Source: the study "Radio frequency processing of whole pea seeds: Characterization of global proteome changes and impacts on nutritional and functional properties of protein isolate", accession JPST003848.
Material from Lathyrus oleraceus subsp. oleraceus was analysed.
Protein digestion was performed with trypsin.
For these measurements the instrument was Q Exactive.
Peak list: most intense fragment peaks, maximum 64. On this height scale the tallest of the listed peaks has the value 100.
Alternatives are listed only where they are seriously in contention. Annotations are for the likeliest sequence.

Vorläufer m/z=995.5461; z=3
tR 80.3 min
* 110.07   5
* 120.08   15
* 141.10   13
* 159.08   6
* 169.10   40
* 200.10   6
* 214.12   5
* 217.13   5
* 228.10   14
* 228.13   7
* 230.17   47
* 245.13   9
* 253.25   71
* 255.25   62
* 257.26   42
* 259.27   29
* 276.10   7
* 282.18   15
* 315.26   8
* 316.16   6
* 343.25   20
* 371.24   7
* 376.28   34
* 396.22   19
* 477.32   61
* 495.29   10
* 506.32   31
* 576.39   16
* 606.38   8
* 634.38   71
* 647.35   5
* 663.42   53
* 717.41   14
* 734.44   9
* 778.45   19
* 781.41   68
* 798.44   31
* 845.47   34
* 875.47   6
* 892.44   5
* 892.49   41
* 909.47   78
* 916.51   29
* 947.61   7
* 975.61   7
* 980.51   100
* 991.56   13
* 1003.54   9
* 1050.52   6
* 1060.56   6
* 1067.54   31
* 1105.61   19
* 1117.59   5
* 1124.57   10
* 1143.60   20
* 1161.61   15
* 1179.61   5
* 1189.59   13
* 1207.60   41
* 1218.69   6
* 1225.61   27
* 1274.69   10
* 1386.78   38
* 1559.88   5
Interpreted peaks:
y(1) +K(+229.16) 376.28
y(2) +T 477.32
y(3) +V 576.39
y(4) +S 663.42
y(5) +D 778.45
y(6) +N 892.49
y(7) +V 991.56
y(8) +N 1105.61
y(9) +I 1218.69
y(11) +PA 1386.78
b(1) +(+229.16)-L 343.25
b(2) +Y 506.32
b(3) +Q 634.38
b(4) +M(+15.99) 781.41
b(5) +Q 909.47
b(6) +A 980.51
b(7) +S 1067.54
b(8) +G 1124.57
b(9) +T 1225.61
y(6)-17 875.47
b(4)-64 717.41
b(5)-64 845.47
b(5)-17 892.44
b(6)-64 916.51
b(7)-64 1003.54
b(7)-17 1050.52
b(8)-64 1060.56
b(9)-64 1161.61
b(9)-18 1207.60
b(10)-64 1274.69
a(1) 315.26
a(3) 606.38
internal-PA-28 141.10
internal-AS 159.08
internal-PA 169.10
internal-QA 200.10
internal-NV 214.12
internal-FP-28 217.13
internal-IN 228.13
internal-FP 245.13
internal-QM(+15.99) 276.10
internal-PAI 282.18
internal-FPA 316.16
internal-PAIN 396.22
internal-PAINV 495.29
imm(F) 120.08
cleaved tag 230.17
Peptide call: (+229.16)-LYQM(+15.99)QASGTLLFPAINVNDSVTK(+229.16)
Confidence: almost certain
Not ruled out: none in contention
Modifications: a TMT 6/10/11-plex tag on the N-terminus, oxidation on M4 and a TMT 6/10/11-plex tag on K23
Chemical formula: C128[13C]8H220N30[15N]2O40S
Bonds covered: 19 of 22
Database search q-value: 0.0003